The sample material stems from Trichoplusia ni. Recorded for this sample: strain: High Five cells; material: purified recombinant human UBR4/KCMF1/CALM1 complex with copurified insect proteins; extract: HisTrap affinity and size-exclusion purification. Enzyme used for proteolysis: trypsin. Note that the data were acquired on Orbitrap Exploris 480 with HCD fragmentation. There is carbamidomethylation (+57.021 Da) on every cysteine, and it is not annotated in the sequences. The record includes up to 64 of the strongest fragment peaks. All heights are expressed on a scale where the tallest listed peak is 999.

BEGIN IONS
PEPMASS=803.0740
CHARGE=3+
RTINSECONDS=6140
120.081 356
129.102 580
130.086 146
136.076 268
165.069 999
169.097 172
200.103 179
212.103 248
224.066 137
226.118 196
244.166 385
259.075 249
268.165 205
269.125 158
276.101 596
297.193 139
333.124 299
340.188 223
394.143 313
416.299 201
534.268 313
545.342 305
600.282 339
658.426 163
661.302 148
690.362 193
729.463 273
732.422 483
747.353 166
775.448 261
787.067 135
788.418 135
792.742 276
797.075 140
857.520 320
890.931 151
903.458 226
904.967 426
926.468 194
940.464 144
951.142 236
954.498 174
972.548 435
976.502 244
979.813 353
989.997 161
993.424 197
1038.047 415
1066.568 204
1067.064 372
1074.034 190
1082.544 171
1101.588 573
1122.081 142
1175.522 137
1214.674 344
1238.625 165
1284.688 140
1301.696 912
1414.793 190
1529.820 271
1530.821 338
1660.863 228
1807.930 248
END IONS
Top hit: M[Oxidation]QGPAVFMDISLEDQALELRK - firm, 99%
Molecular formula: C104H171N27O34S2; Precursor mass error: +3.3 ppm; Explained intensity: 56%; Bond coverage: 14 of 20; Organism: Trichoplusia ni; Precursor neutral mass: 2406.200 Da; Order not fixed by the main ion series: M1-Q2, P4-V6, I10-S11, L19-K21
Interpreted peaks: 416.299 y3 | 545.342 y4 | 658.426 y5 | 729.463 y6 | 857.520 y7 | 972.548 y8 | 1101.588 y9 | 1214.674 y10 | 1414.793 y12 | 1529.820 y13 | 1660.863 y14 | 1807.930 y15 | 1038.047 y18^2 | 1066.568 y19^2 | 276.101 b2 | 333.124 b3 | 600.282 b6 | 747.353 b7 | 993.424 b9 | 129.102 y1-H2O | 130.086 y1-NH3 | 1284.688 y11-NH3 | 1122.081 y20-NH3^2 | 212.103 b2-CH4SO | 259.075 b2-NH3 | 269.125 b3-CH4SO | 1175.522 b11-H2O | 797.075 prec-H2O^3 | 169.097 internal PA | 200.103 internal QA | 226.118 internal GPA | 268.165 internal PAV | 394.143 internal FMD | 661.302 internal PAVFMD | 120.081 imm F | 1067.064 y19^2 isotope | 1530.821 y13 isotope